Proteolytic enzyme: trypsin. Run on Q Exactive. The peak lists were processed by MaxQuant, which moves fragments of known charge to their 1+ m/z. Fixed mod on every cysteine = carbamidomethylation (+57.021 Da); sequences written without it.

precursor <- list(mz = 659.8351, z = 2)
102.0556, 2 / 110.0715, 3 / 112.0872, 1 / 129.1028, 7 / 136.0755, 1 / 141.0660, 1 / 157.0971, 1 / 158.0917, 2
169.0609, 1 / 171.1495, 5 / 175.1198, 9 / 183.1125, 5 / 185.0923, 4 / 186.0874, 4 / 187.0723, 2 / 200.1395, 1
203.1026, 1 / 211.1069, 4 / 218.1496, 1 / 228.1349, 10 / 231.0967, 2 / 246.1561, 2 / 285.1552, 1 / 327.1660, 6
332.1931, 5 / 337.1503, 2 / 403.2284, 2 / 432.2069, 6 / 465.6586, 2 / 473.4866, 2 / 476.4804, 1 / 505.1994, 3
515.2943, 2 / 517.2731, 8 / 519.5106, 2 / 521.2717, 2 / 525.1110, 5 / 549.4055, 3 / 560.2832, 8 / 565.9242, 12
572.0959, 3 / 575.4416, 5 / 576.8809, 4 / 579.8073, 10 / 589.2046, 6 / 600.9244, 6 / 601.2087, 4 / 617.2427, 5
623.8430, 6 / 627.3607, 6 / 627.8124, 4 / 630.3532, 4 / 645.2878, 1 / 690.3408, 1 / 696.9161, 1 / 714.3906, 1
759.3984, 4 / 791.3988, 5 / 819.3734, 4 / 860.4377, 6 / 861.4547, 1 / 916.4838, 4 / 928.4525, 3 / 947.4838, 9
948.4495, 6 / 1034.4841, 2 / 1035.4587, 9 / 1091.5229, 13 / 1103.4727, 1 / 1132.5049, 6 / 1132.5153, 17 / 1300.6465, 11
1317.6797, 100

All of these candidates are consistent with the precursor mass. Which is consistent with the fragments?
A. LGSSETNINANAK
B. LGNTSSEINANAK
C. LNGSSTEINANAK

(C)

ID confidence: 99%
Ions assigned: y2 at 218.1496, y3 at 332.1931, y4 at 403.2284, y5 at 517.2731, y6 at 630.3532, y7 at 759.3984, y8 at 860.4377, y9 at 947.4838, y11 at 1091.5229, b2 at 228.1349, b3 at 285.1552, y1-H2O at 129.1028, b2-NH3 at 211.1069, a2 at 200.1395, imm(E) at 102.0556